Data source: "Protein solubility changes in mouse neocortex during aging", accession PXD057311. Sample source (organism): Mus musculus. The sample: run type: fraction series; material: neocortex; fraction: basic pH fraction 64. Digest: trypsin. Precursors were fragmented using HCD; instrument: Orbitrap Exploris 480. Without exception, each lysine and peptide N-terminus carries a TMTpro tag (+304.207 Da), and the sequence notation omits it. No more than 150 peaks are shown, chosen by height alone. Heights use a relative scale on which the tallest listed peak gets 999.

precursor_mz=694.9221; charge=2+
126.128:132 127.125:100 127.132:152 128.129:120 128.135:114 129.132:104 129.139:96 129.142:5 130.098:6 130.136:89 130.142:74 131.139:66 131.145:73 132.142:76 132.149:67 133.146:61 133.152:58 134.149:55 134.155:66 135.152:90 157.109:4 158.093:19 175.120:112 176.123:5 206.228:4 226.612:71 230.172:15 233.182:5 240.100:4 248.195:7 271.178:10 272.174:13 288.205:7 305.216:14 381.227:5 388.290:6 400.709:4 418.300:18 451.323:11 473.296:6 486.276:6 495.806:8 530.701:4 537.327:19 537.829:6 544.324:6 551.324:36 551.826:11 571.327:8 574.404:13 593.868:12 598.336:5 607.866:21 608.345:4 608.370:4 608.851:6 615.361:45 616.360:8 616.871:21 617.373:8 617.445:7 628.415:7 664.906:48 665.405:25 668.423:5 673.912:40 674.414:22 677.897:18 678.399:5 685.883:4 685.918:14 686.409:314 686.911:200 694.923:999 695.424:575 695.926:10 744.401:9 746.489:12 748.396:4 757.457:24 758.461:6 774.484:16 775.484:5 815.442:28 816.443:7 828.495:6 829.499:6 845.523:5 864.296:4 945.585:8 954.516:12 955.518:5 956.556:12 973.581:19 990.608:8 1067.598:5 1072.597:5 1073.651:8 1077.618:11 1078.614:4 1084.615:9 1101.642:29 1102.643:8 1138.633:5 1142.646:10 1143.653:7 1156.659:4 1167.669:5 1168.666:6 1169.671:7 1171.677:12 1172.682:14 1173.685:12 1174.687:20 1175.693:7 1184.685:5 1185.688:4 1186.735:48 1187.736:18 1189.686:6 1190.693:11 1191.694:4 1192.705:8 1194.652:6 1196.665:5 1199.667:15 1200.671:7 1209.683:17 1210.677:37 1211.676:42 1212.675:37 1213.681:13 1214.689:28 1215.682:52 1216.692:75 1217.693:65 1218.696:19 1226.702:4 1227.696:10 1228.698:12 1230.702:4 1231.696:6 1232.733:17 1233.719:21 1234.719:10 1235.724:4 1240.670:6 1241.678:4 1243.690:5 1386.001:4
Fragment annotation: 175.12 (y(1) +R), 288.21 (y(2) +L), 544.32 (y(4) +QQ), 615.36 (y(5) +A), 744.40 (y(6) +E), 815.44 (y(7) +A), 486.28 (y(8)²⁺ +R), 418.30 (b(1) +L), 574.40 (b(2) +R), 774.48 (b(4) +AE), 845.52 (b(5) +A), 973.58 (b(6) +Q), 1101.64 (b(7) +Q), 551.32 (b(7)²⁺), 607.87 (b(8)²⁺ +L), 157.11 (y(1)-H2O), 158.09 (y(1)-NH3), 271.18 (y(2)-NH3), 598.34 (y(5)-NH3), 954.52 (y(8)-NH3), 628.42 (b(3)-NH3), 757.46 (b(4)-NH3), 828.50 (b(5)-NH3), 956.56 (b(6)-NH3), 1084.62 (b(7)-NH3), 617.45 (a(3)), 746.49 (a(4)), 945.59 (a(6)), 1073.65 (a(7)), 685.92 (precursor-H2O²⁺), 686.41 (precursor-NH3²⁺), 694.92 (precursor²⁺), 305.22 (tag ion), 126.13 (tag reporter), 127.13 (tag reporter), 127.13 (tag reporter), 128.13 (tag reporter), 128.14 (tag reporter), 129.13 (tag reporter), 129.14 (tag reporter), 129.14 (tag reporter), 130.14 (tag reporter), 130.14 (tag reporter), 131.14 (tag reporter), 131.15 (tag reporter), 132.14 (tag reporter), 132.15 (tag reporter), 133.15 (tag reporter), 133.15 (tag reporter), 134.15 (tag reporter), 134.16 (tag reporter), 135.15 (tag reporter), 176.12 (y(1) isotope), 551.83 (b(7)²⁺ isotope), 608.37 (b(8)²⁺ isotope), 616.36 (y(5) isotope), 686.91 (precursor-NH3²⁺ isotope), 695.42 (precursor²⁺ isotope), 695.93 (precursor²⁺ 2nd isotope), 758.46 (b(4)-NH3 isotope), 775.48 (b(4) isotope), 816.44 (y(7) isotope), 829.50 (b(5)-NH3 isotope), 955.52 (y(8)-NH3 isotope), 1102.64 (b(7) isotope)
Possible sequences:
1) LRAEAQQLR (0.99)
PTMs: only the fixed ones; Elemental formula: C53[13C]7H106N18[15N]2O17; Precursor error: +5.5 ppm; Bond coverage: 8 of 8; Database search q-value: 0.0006; From protein: Hsp90 co-chaperone Cdc37 (Cdc37, Q61081); Organism: Mus musculus; Observed mass: 1387.830 Da; Residues the ladder does not order: none